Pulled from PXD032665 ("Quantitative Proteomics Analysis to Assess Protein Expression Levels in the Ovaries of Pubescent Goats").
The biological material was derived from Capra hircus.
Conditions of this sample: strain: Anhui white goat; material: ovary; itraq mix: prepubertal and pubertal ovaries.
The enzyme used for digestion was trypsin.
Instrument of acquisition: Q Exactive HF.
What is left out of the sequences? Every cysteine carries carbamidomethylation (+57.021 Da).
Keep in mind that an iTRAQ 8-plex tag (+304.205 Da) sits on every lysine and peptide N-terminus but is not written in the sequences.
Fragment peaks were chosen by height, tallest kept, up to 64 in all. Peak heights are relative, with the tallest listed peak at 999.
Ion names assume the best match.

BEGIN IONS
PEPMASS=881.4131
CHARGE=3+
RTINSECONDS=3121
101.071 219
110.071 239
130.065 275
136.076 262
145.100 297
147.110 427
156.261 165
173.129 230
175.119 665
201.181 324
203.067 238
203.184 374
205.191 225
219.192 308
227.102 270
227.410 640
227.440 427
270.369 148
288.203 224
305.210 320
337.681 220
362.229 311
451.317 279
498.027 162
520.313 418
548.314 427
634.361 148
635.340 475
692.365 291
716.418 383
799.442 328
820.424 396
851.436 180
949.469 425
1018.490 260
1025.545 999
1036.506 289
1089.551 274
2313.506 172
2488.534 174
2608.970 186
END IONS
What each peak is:
y1 +R 175.119
y2 +L 288.203
y5 +WEL 716.418
y8 +PEM[Oxidation] 1089.551
b1 +G 362.229
b2 +W 548.314
b3 +S 635.340
b4 +G 692.365
b5 +Q 820.424
b6 +E 949.469
b7 +S 1036.506
y6-64 799.442
y8-64 1025.545
b7-18 1018.490
a2 520.313
imm(Q) 101.071
Matches: {"GWSGQESLSDSDPEM[Oxidation]WELLR": "99%"}
Modifications: oxidation on M15; Elemental formula: C107[13C]7H172N29[15N]O40S; Precursor error: -3.7 ppm; Explained intensity: 49%; Cleavages seen: 11 of 19; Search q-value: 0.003; Source protein: Serine hydroxymethyltransferase (SHMT2, A0A452DPN1); Residues: 40-59; Taxon: Capra hircus; Neutral mass: 2641.217 Da; Residues whose order the peaks leave open: L8-D12, P13-M15, W16-L18